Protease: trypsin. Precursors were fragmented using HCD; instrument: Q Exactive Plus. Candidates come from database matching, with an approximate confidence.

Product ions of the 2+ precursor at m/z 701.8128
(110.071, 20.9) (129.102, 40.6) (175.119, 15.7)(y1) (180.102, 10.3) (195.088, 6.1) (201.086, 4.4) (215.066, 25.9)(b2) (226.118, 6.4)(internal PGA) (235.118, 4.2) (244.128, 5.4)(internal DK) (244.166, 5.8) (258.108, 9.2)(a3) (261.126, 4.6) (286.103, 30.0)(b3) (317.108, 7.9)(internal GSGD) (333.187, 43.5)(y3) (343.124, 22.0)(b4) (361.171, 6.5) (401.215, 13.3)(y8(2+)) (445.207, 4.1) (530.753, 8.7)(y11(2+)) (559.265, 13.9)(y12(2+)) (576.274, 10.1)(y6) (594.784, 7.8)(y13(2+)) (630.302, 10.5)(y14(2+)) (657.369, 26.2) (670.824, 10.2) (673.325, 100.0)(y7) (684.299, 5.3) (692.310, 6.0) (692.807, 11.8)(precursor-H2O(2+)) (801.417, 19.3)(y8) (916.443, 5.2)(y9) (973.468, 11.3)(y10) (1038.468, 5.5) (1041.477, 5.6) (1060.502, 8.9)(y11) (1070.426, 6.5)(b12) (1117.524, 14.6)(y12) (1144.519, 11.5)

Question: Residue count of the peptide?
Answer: Peptide length = 15 residues.

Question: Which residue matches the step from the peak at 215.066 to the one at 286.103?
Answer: The peaks are 71.037 apart, matching alanine (A) with residue mass 71.037.

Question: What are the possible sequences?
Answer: (+27.99)-DAAGSGDKPGADTGR
Match confidence: 85%
Other contenders: something unlisted - 15%

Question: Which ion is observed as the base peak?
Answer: The identity of the m/z 673.325 peak is y7: the last 7 residues (PGADTGR), charge 1+.

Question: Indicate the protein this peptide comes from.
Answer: Large ribosomal subunit protein mL53 (MRPL53, Q96EL3), residues 98 to 112.

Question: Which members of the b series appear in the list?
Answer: b2, b3, b4 and b12.

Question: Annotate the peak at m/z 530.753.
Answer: The peak at m/z 530.753 is the ion y11(2+), which here means the last 11 residues (SGDKPGADTGR), charge 2+.